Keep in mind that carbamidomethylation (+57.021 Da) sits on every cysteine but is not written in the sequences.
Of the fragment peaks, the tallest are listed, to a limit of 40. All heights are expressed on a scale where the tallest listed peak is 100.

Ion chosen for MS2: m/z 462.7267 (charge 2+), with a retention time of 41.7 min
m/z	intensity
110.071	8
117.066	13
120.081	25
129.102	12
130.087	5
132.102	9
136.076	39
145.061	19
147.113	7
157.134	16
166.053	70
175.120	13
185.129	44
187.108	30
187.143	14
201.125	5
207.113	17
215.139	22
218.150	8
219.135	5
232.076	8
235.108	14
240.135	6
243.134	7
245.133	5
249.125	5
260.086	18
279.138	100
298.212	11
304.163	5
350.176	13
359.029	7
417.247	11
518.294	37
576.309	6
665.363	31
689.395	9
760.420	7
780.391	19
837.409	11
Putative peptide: SGDFTLER
Estimated probability: 99%
Close rivals: none
Chemical formula: C39H61N11O15
Theoretical neutral mass: 923.4349 Da
Precursor error: +4.3 ppm
Observed mass: 923.439 Da
Residues the ladder does not order: none
Interpreted peaks: y(4) 518.294, y(5) 665.363, imm F 120.081, b(2) 145.061, y(6) 780.391, b(3) 260.086, a(2) 117.066, y(1) 175.120, y(7) 837.409, y(3) 417.247, y(2) 304.163

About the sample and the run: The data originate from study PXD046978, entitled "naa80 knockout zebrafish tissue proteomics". The sample comes from Danio rerio. Proteins were subjected to digestion with trypsin. Fragmentation: HCD; instrument: Orbitrap Exploris 480.